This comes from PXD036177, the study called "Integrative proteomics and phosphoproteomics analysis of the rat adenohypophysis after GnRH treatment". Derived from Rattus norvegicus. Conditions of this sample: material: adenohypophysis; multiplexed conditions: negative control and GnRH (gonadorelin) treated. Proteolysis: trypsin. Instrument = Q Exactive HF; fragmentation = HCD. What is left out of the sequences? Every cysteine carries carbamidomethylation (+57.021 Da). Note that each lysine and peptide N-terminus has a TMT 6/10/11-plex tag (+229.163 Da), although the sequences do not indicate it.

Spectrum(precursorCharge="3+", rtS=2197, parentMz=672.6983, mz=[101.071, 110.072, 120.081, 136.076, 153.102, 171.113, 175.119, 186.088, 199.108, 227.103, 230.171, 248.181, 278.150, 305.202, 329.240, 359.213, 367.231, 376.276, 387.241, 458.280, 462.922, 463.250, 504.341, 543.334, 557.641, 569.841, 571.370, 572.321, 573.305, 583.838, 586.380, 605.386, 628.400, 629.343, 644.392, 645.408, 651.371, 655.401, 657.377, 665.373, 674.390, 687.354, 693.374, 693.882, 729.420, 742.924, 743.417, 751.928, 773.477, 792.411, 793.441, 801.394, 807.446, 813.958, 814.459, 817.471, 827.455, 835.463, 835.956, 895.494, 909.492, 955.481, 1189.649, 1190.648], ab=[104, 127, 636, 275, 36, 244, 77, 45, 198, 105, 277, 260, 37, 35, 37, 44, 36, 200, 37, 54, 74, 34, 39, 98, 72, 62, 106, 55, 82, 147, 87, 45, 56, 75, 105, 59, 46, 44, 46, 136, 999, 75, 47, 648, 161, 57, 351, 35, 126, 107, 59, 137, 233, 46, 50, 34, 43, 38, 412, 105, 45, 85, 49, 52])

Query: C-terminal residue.
The residue is lysine (K).

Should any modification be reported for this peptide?
No, none to report.

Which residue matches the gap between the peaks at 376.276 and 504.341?
With a residue mass of 128.059, glutamine (Q) matches the gap of 128.065.

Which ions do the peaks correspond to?
y1 +K 376.276, y2 +Q 504.341, y3 +T 605.386, y5 +PA 773.477, y5++ 387.241, y10++ 665.373, b2 +DI 458.280, b3 +N 572.321, b4 +D 687.354, b5 +N 801.394, y13-H2O++ 827.455, immonium Q 101.071, immonium F 120.081, cleaved tag 230.171

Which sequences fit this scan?
DINDNPPTFPATQK
Confidence: almost certain